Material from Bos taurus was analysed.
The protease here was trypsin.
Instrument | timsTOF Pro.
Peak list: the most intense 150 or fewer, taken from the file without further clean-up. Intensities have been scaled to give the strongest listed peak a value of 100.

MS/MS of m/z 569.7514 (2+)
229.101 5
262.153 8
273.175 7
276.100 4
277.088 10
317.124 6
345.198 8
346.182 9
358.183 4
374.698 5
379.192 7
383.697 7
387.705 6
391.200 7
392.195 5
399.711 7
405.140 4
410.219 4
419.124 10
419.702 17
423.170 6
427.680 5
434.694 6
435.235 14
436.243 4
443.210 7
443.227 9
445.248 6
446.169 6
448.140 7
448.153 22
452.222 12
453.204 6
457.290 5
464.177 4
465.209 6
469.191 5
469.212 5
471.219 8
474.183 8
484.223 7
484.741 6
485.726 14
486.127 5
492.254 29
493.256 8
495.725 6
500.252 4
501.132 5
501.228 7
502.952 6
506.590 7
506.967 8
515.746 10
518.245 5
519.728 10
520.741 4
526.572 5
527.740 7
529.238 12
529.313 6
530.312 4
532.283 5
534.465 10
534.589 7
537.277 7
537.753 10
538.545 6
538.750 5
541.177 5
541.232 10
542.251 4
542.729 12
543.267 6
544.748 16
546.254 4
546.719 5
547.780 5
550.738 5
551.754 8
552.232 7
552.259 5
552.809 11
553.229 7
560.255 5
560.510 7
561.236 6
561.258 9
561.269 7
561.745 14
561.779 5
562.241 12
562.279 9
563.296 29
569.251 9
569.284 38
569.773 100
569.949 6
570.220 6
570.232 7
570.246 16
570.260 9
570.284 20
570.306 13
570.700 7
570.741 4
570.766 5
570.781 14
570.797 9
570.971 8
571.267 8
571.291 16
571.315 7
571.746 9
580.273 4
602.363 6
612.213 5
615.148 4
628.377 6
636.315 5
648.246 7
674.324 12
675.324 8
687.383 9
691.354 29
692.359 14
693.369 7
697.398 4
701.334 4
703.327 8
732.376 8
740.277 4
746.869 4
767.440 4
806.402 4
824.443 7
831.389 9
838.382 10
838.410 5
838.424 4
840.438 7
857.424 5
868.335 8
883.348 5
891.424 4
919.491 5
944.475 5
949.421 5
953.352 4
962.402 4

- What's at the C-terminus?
  Residue: arginine (R).

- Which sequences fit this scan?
  GNEM[+15.9949]QAGYPR [99%]

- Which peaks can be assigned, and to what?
  y6^2 at 346.182, y7^2 at 419.702, y3 at 435.235, b4 at 448.153, y8-CH4SO^2 at 452.222, y8^2 at 484.223, y4 at 492.254, y4 M+1 at 493.256, prec-CH4SO^2 at 537.753, y9^2 at 541.232, prec-NH3^2 at 561.236, y5 at 563.296, y6-NH3 at 674.324, y6-NH3 M+1 at 675.324, y6 at 691.354, y6 M+1 at 692.359, y7 at 838.382, y8-H2O at 949.421

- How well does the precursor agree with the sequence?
  Theoretical m/z = 569.7509, thus error = +0.8 ppm.

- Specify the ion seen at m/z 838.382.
  The ion observed at m/z 838.382 is y7. It represents the last 7 residues (MQAGYPR), charge 1+.

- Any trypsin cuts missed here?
  No, none.